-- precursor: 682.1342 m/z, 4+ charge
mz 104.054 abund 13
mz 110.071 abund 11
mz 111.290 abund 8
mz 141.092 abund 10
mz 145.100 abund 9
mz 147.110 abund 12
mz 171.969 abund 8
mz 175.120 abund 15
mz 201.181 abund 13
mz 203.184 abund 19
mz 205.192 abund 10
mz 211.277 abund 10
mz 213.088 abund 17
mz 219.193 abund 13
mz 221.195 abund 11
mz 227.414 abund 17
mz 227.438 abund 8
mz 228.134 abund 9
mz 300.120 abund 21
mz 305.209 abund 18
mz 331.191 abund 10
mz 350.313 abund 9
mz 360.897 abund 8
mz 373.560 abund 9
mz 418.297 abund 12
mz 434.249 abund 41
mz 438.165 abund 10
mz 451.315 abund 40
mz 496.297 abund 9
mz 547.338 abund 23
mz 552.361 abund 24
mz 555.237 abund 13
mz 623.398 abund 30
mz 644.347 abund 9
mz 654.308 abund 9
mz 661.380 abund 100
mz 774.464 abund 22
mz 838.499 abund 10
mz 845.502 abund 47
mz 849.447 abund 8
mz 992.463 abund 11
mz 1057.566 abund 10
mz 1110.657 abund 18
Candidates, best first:
#1 (+304.21)-EINLAPDSSSVVVSGLMVATK(+304.21) 0.99
Formula: C105[13C]14H205N29[15N]2O38S
Calculated mass: 2724.5193 Da
Precursor error: -4.3 ppm
Matched intensity: 55%
Bonds covered: 10 of 20
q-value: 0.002
Taxon: Capra hircus
Precursor neutral mass: 2724.508 Da
Order not shown by the fragments: P6-D7, S8-V13, S14-V18
Fragment assignments:
* 451.315 = y1 +K(+304.21)
* 552.361 = y2 +T
* 623.398 = y3 +A
* 1110.657 = y8
* 434.249 = b1 +(+304.21)-E
* 547.338 = b2 +I
* 661.380 = b3 +N
* 774.464 = b4 +L
* 845.502 = b5 +A
* 1057.566 = b7 +PD
* 644.347 = b3-NH3
* 228.134 = int. IN
* 104.054 = imm(M)
* 305.209 = tag ion

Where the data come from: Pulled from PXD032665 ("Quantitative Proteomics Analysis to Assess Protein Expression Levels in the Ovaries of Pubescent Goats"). Sample species: Capra hircus. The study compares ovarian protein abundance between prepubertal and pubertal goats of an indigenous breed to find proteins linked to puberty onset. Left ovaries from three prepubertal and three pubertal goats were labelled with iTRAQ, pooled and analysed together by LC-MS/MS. Conditions of this sample: strain: Anhui white goat; material: ovary; itraq mix: prepubertal and pubertal ovaries. Enzymatic digestion was performed using trypsin. Acquisition was done on Q Exactive HF.